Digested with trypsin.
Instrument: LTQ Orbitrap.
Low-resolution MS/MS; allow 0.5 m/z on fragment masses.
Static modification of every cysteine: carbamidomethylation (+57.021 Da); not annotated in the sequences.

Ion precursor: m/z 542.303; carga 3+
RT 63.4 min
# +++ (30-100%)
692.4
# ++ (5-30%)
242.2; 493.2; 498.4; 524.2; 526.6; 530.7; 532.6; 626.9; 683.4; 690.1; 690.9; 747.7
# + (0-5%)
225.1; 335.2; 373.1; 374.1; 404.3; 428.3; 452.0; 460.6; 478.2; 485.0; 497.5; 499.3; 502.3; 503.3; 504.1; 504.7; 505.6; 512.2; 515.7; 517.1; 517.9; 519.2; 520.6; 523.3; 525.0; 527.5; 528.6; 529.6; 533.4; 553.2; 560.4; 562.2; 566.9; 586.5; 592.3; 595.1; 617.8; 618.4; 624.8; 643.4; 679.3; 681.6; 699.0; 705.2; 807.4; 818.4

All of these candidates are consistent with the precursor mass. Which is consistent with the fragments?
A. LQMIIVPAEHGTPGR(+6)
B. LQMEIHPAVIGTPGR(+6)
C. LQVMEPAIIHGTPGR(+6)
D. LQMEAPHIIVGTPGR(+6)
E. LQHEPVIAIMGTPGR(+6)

D, which is LQMEAPHIIVGTPGR(+6). Looking at matched b and y ions, we get 8 for A, 13 for B, 7 for C, 19 for D and 8 for E.

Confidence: 0.99
Labelled peaks:
493.2	y5
592.3	y6 +V
626.9	y12^2+
692.4	y13^2+ +M
242.2	b2 +LQ
460.6	b8^2+
683.4	y13-H2O^2+
225.1	b2-NH3